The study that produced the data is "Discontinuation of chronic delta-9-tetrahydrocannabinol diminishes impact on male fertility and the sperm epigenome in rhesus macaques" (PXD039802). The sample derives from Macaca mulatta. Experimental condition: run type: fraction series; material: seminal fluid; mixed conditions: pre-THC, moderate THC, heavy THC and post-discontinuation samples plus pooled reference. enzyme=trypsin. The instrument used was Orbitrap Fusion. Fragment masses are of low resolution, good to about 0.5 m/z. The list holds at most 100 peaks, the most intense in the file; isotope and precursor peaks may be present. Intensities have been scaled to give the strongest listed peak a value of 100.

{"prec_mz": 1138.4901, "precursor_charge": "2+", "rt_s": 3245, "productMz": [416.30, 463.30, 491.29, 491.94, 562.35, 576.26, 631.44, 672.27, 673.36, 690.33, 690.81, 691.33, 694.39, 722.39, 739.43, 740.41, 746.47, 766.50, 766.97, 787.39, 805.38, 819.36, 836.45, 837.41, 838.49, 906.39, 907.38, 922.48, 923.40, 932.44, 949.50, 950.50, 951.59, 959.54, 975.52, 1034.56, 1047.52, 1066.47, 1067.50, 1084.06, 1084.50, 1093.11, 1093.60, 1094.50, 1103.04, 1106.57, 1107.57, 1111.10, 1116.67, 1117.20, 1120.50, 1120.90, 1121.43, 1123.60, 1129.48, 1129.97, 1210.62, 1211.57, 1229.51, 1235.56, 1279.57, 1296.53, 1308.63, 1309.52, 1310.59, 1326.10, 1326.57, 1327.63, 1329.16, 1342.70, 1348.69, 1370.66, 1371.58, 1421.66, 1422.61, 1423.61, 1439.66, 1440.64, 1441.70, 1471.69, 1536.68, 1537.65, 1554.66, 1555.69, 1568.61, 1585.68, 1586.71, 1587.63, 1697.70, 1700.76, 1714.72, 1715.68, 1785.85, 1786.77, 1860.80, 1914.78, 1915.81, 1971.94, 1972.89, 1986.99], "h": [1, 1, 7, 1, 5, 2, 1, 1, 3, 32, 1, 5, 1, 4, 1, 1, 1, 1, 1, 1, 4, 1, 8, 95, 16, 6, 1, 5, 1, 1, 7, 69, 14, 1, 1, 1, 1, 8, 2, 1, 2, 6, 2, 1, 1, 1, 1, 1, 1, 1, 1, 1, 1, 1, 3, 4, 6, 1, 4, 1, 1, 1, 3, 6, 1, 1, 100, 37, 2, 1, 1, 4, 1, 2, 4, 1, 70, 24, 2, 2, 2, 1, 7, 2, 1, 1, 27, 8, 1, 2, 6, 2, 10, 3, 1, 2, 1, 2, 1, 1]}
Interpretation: [TMTpro]-GEAC[Carbamidomethyl]DIPYC[Carbamidomethyl]TDNC[Carbamidomethyl]GSPR, very high
Modifications: a TMTpro tag on the N-terminus, carbamidomethylation on C4, carbamidomethylation on C9 and carbamidomethylation on C13
Elemental formula: C85[13C]7H143N25[15N]2O34S3
Theoretical neutral mass: 2274.9628 Da
Mass error: +1.2 ppm
Bonds covered: 11 of 16
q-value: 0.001
Order not fixed by the main ion series: G1-E2, C13-R17
Marked peaks:
y5 576.26
y6 690.33
y7 805.38
y8 906.39
y9 1066.47
y10 1229.51
y11 1326.57
y12 1439.66
y13 1554.66
y14 1714.72
y15 1785.85
b2 491.29
b3 562.35
b4 722.39
b5 837.41
b6 950.50
b8 1210.62
b9 1370.66
b10 1471.69
b11 1586.71
y6-NH3 673.36
y11-H2O 1308.63
y11-NH3 1309.52
y12-H2O 1421.66
y12-NH3 1422.61
a6 922.48
parent-H2O^2+ 1129.48
b5 13C 838.49
y8 13C 907.38
b6 13C 951.59
y9 13C 1067.50
y11-NH3 13C 1310.59
y11 13C 1327.63
b9 13C 1371.58
y12-NH3 13C 1423.61
y12 13C 1440.64
y13 13C 1555.69
b11 13C 1587.63
y14 13C 1715.68
y15 13C 1786.77